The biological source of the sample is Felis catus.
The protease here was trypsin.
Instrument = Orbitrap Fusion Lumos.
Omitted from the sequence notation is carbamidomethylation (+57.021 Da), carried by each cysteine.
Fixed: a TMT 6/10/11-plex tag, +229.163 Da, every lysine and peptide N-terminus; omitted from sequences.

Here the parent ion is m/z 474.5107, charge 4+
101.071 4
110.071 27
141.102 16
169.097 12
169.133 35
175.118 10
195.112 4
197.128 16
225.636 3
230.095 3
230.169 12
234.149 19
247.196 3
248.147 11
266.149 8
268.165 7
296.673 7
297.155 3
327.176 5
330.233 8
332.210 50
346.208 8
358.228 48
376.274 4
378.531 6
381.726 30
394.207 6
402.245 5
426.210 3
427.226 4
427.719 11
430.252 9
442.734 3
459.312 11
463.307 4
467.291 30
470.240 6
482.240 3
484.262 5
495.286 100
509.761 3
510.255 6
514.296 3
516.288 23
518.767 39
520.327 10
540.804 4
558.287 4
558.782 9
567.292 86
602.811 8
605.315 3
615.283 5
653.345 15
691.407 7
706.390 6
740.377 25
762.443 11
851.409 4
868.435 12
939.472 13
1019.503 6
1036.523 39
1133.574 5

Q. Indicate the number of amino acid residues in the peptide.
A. It has 15 residues.

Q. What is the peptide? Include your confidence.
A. QHPVAPPAQSHNQVR, probability 0.99

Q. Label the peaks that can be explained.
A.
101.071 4 immonium Q
110.071 27 immonium H
141.102 16 AP-CO internal
169.097 12 AP internal
169.133 35 PV-CO internal
175.118 10 y1
195.112 4 PP internal
197.128 16 PV internal
225.636 3 unassigned
230.095 3 unassigned
230.169 12 cleaved tag
234.149 19 unassigned
247.196 3 unassigned
248.147 11 b2²⁺
266.149 8 APP internal
268.165 7 PVA internal
296.673 7 b3²⁺
297.155 3 PAQ internal
327.176 5 y5²⁺
330.233 8 a1
332.210 50 unassigned
346.208 8 b4²⁺
358.228 48 b1
376.274 4 unassigned
378.531 6 y10³⁺
381.726 30 b5²⁺
394.207 6 PPAQ internal
402.245 5 y3
426.210 3 y7-NH3²⁺
427.226 4 unassigned
427.719 11 unassigned
430.252 9 b6²⁺
442.734 3 unassigned
459.312 11 unassigned
463.307 4 unassigned
467.291 30 a2
470.240 6 y8²⁺
482.240 3 unassigned
484.262 5 unassigned
495.286 100 b2
509.761 3 y9-H2O²⁺
510.255 6 y9-NH3²⁺
514.296 3 b8²⁺
516.288 23 y4
518.767 39 y9²⁺
520.327 10 unassigned
540.804 4 unassigned
558.287 4 y10-H2O²⁺
558.782 9 y10-NH3²⁺
567.292 86 y10²⁺
602.811 8 y11²⁺
605.315 3 unassigned
615.283 5 unassigned
653.345 15 y5
691.407 7 b4
706.390 6 unassigned
740.377 25 y6
762.443 11 b5
851.409 4 y7-NH3
868.435 12 y7
939.472 13 y8
1019.503 6 y9-NH3
1036.523 39 y9
1133.574 5 y10